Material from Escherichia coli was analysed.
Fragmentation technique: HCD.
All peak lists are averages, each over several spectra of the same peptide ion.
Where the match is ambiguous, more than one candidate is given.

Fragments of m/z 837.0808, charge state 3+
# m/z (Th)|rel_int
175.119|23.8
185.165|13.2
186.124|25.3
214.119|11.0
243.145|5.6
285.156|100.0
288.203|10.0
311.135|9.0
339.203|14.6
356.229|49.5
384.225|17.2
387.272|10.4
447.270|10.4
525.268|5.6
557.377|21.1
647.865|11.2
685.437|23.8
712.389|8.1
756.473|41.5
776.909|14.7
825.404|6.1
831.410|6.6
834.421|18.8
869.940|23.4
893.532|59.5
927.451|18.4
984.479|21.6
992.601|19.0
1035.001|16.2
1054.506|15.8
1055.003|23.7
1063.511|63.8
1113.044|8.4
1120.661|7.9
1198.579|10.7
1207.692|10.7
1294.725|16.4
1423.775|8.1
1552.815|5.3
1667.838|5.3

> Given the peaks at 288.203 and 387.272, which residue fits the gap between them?
Measured gap 99.069 versus residue mass 99.068: a match to valine (V).

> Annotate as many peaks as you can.
175.119 is y1 +R, 288.203 is y2 +I, 387.272 is y3 +V, 557.377 is y5 +GL, 685.437 is y6 +Q, 756.473 is y7 +A, 893.532 is y8 +H, 447.270 is y8(2+), 992.601 is y9 +V, 1120.661 is y10 +Q, 1207.692 is y11 +S, 1294.725 is y12 +S, 647.865 is y12(2+), 1423.775 is y13 +E, 712.389 is y13(2+), 1552.815 is y14 +E, 776.909 is y14(2+), 1667.838 is y15 +D, 834.421 is y15(2+), 869.940 is y16(2+) +A, 927.451 is y17(2+) +D, 984.479 is y18(2+) +N, 1035.001 is y19(2+) +T, 1063.511 is y20(2+) +G, 1113.044 is y21(2+) +V, 1198.579 is y23(2+) +GN, 285.156 is b3 +IGN, 384.225 is b4 +V, 1054.506 is y20-H2O(2+), 1055.003 is y20-NH3(2+), 525.268 is b6-NH3, 356.229 is a4, 831.410 is parent-NH3(3+), 186.124 is internal NV-CO, 214.119 is internal NV

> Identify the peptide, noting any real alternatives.
1. IGNVGTNDADEESSQVHAQGLVIR (0.99)

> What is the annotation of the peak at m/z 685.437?
m/z 685.437, ion y6, the last 6 residues (QGLVIR), charge 1+.